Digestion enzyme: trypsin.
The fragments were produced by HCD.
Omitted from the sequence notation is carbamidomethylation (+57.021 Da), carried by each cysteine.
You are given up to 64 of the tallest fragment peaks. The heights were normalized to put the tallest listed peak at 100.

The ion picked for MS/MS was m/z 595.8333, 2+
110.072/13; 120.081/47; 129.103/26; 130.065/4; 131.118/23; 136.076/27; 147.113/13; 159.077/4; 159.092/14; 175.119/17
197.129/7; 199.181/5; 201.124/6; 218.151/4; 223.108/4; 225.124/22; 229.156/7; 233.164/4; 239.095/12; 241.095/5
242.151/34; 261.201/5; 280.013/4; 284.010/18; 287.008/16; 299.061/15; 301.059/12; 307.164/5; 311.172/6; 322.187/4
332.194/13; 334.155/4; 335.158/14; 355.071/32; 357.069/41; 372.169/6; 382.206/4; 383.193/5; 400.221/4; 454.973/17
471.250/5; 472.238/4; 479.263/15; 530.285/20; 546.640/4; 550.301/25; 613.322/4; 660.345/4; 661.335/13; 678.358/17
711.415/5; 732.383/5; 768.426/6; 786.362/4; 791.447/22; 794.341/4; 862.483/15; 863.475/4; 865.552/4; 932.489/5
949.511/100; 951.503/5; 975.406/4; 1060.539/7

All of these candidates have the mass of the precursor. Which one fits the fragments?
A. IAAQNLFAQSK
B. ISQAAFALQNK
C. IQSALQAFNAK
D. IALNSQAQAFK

Option C. Matched b and y ions: 1 for A, 6 for B, 11 for C and 1 for D.

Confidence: firm
Assigned peaks: 949.511 y9+ | 120.081 immonium F | 242.151 b2+ | 129.103 y1-H2O+ | 550.301 y5+ | 791.447 y7+ | 225.124 b2-NH3+ | 530.285 y10-H2O++ | 678.358 y6+ | 862.483 y8+ | 479.263 y4+ | 147.113 y1+ | 332.194 y3+ | 661.335 y6-NH3+ | 1060.539 y10-NH3+ | 201.124 y2-NH3+ | 311.172 b3-H2O+ | 932.489 y9-NH3+ | 383.193 b4-NH3+ | 400.221 b4+ | 218.151 y2+ | 159.077 int SA | 382.206 b4-H2O+